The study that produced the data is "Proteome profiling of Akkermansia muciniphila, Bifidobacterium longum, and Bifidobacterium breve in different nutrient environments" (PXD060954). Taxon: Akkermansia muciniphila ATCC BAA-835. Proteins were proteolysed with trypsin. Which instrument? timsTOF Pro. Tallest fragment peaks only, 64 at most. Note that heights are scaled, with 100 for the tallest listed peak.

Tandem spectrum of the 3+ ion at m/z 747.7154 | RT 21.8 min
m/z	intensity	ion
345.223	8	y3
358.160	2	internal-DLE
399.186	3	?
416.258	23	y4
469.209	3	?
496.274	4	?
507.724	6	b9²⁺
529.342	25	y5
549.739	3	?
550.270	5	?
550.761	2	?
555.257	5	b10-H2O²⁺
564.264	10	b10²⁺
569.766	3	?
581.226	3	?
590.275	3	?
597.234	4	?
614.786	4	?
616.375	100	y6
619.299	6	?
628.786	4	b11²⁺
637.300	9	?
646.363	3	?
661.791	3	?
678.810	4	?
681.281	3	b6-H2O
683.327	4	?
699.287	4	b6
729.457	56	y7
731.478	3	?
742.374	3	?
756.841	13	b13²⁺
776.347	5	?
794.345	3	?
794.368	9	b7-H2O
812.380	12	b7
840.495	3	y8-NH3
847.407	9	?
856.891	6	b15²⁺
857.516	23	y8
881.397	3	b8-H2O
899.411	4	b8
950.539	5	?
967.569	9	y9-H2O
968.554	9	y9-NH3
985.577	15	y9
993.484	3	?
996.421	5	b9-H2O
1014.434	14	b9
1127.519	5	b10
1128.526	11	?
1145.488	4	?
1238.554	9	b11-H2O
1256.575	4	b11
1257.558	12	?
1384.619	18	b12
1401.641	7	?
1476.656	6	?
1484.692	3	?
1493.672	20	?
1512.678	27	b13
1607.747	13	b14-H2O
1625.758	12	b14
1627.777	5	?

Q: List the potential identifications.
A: ETETHTISDLEQQLSLAVAR
Match probability: 99%

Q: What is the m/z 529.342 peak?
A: mz=529.342; ion=y5; description=the last 5 residues (LAVAR), charge 1+

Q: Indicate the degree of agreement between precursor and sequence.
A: Compared with the calculated m/z (747.7168), the error amounts to -1.8 ppm.

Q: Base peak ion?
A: For m/z 616.375, the assignment is y6: the last 6 residues (SLAVAR), charge 1+.